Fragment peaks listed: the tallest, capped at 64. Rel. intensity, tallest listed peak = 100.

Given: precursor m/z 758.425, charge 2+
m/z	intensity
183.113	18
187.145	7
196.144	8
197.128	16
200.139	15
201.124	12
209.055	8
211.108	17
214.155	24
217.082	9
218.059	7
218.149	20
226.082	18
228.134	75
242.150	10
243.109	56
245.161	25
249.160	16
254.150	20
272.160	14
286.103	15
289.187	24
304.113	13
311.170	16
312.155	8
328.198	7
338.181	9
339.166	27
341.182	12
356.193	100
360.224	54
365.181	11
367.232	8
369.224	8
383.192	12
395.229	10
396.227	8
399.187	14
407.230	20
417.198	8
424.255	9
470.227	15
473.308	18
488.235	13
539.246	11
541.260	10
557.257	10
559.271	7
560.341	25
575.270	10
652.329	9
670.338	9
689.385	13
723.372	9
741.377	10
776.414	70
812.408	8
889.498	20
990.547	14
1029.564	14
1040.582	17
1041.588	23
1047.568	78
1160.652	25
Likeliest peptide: INQIGTISESIAAAK - almost certain, 99%
Modifications: none | Formula: C65H114N18O23 | Monoisotopic mass: 1514.8304 Da | Source protein: phosphopyruvate hydratase (LMXM_14_1160, E9APW3) | Position in protein: 344-358 | Taxon: Leishmania mexicana | Order taken from the database: I1-N2, A14-K15
Assigned peaks:
200.139 → a2
201.124 → y2-17
211.108 → b2-17
214.155 → internal QI-28
217.082 → internal SE
218.149 → y2
228.134 → b2
242.150 → internal QI
243.109 → internal NQ
272.160 → y3-17
286.103 → internal SES-18
289.187 → y3
304.113 → internal SES
328.198 → a3
338.181 → b3-18
339.166 → b3-17
356.193 → b3
360.224 → y4
417.198 → internal ISES
473.308 → y5
560.341 → y6
689.385 → y7
776.414 → y8
889.498 → y9
990.547 → y10
1029.564 → y11-18
1047.568 → y11
1160.652 → y12

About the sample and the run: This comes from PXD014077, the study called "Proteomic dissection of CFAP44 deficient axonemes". The sample derives from Leishmania mexicana MHOM/GT/2001/U1103. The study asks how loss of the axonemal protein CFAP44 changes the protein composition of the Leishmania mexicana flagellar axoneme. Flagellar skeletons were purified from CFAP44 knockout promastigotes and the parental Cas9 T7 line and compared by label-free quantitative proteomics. Recorded for this sample: strain: MHOM/GT/2001/U1103 Cas9 T7; material: flagellar skeletons (axonemes) of promastigotes; genotype: parental (Cas9 T7); extract: detergent- and salt-insoluble flagellar skeleton fraction. The sample was digested using trypsin. Instrument = Q Exactive; fragmentation = HCD.